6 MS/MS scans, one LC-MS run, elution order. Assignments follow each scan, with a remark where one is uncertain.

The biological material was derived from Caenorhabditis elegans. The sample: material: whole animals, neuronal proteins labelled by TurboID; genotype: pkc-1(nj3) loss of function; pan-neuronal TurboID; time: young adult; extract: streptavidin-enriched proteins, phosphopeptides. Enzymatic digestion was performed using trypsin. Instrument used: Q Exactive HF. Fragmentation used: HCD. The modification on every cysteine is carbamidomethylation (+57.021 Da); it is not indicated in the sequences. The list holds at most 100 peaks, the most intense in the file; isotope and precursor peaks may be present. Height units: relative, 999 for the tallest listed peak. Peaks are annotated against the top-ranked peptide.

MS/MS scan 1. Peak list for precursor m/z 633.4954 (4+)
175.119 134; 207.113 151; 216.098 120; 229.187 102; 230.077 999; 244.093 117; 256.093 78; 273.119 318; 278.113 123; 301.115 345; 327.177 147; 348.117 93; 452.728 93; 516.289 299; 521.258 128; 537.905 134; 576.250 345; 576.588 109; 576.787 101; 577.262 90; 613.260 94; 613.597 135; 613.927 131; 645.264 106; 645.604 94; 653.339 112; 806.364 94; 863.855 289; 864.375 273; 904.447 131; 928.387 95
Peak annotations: {"175.119": "y1", "516.289": "y5", "327.177": "y6++", "904.447": "y9", "452.728": "y9++", "521.258": "y10++", "230.077": "b3", "301.115": "b4", "928.387": "y17-H3PO4++", "273.119": "a4", "216.098": "int. NE-CO", "244.093": "int. NE", "278.113": "int. YN"}
Top candidate: GGDAYNEDS(ph)DEEQHGGHHGQGVR (90%)
Molecular formula: C97H140N35O44P
Error: -0.2 ppm
Protein's organism: Caenorhabditis elegans

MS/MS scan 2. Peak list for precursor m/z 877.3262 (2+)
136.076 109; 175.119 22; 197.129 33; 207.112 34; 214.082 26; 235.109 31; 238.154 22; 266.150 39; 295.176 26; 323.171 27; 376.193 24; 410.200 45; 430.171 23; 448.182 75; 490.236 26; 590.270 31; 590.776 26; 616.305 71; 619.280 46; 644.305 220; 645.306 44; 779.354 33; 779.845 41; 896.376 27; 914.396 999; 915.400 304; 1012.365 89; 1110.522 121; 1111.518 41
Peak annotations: {"175.119": "y1", "376.193": "y3", "490.236": "y4", "619.280": "y5", "1012.365": "y8", "235.109": "b2", "914.396": "y8-H3PO4", "1110.522": "y10-H3PO4", "448.182": "b5-H3PO4", "644.305": "b7-H3PO4", "207.112": "a2", "197.129": "int. PV", "136.076": "Y immonium", "645.306": "b7-H3PO4 isotope", "915.400": "y8-H3PO4 isotope", "1111.518": "y10-H3PO4 isotope"}
Top candidate: YASGS(ph)PVPS(ph)EENSNR (75%); else YAS(ph)GSPVPS(ph)EENSNR (25%)
Protein's organism: Caenorhabditis elegans

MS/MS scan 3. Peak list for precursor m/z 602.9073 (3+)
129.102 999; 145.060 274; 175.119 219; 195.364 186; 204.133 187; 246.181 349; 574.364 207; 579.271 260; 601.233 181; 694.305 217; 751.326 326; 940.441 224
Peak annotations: {"246.181": "y2", "694.305": "y6", "751.326": "y7", "145.060": "b2", "129.102": "y1-H2O"}
Top candidate: SGGSKIS(ph)DDEGDSMDVK (45%); else SGGS(ph)KISDDEGDSMDVK (40%); else S(ph)GGSKISDDEGDSMDVK (5%)
Protein's organism: Caenorhabditis elegans

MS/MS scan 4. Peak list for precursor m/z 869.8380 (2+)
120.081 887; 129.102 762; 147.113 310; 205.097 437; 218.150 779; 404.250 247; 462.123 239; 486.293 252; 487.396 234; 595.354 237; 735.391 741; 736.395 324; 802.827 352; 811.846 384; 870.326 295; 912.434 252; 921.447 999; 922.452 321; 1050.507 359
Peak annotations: {"147.113": "y1", "218.150": "y2", "404.250": "y4", "735.391": "y7", "921.447": "y9", "1050.507": "y10", "205.097": "b2", "129.102": "y1-H2O", "120.081": "F immonium", "736.395": "y7 isotope", "922.452": "y9 isotope"}
Top candidate: FGSS(ph)DDEGETETSVAK (55%); else FGS(ph)SDDEGETETSVAK (35%)
Protein's organism: Caenorhabditis elegans

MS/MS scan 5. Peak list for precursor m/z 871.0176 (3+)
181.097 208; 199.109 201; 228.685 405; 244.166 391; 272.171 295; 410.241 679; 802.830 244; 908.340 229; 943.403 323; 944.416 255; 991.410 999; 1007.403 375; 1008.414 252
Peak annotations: {"244.166": "y2", "802.830": "y13++", "908.340": "b8", "1007.403": "b9", "410.241": "y4-H3PO4", "943.403": "b9-CH4SO", "181.097": "int. PT-H2O", "199.109": "int. PT", "1008.414": "b9 isotope"}
Top candidate: KM(ox)EDSEDGVPTYCSNDMKPS(ph)PK (60%)

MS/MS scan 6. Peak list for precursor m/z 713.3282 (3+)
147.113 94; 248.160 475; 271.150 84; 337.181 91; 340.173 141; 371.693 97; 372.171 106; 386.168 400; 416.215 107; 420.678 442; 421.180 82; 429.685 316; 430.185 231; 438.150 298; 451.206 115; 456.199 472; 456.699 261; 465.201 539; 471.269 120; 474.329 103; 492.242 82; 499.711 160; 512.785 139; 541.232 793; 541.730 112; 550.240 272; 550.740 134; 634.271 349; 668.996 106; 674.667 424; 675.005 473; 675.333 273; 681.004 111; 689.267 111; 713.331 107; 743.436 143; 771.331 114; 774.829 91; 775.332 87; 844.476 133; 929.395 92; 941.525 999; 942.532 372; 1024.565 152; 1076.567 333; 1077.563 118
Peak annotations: {"147.113": "y1", "248.160": "y2", "474.329": "y4", "743.436": "y7", "844.476": "y8", "941.525": "y9", "471.269": "y9++", "271.150": "b2", "438.150": "b3", "634.271": "b5", "771.331": "b6", "386.168": "b6++", "429.685": "b7++", "929.395": "b8", "465.201": "b8++", "1024.565": "y10-H3PO4", "512.785": "y10-H3PO4++", "340.173": "b3-H3PO4", "337.181": "b6-H3PO4++", "420.678": "b7-H2O++", "416.215": "b8-H3PO4++", "456.199": "b8-H2O++", "499.711": "b9-H2O++", "550.240": "b10-H3PO4++", "689.267": "b12-H2O++", "713.331": "precursor+++", "421.180": "b7-H2O++ isotope", "430.185": "b7++ isotope", "456.699": "b8-H2O++ isotope", "550.740": "b10-H3PO4++ isotope", "942.532": "y9 isotope"}
Top candidate: NRS(ph)PVHSAST(ph)PTGPDLLTK (60%); else NRS(ph)PVHSAS(ph)TPTGPDLLTK (30%); else NRS(ph)PVHS(ph)ASTPTGPDLLTK (5%)
Protein's organism: Caenorhabditis elegans